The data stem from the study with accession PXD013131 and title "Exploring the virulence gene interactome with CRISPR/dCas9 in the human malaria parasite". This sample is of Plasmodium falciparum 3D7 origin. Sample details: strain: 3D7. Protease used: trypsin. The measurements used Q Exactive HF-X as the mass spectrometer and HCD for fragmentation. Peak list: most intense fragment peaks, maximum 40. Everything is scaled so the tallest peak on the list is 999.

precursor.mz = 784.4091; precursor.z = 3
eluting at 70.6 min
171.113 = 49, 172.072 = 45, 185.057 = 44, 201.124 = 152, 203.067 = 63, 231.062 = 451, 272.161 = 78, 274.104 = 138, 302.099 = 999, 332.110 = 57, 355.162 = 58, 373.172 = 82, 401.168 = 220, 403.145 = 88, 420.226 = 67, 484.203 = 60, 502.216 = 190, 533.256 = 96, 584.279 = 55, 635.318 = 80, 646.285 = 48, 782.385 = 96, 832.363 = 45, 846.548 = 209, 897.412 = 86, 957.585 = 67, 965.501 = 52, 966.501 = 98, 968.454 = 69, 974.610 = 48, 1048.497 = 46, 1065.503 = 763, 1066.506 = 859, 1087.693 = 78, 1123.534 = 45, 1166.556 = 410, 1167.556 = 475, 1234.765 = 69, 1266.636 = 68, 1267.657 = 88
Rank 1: NGSEETEEQLFIQPVYVLKK
Assignment confidence: highly likely
Elemental formula: C106H167N25O35
Precursor error: -0.1 ppm
Share of listed intensity explained: 8%
Backbone bonds with an ion: 5 of 19
Organism: Plasmodium falciparum
Measured neutral mass: 2350.205 Da
Explained peaks: b2 = 172.072, y7 = 846.548, y8-NH3 = 957.585, y8 = 974.610, y9 = 1087.693, y10 = 1234.765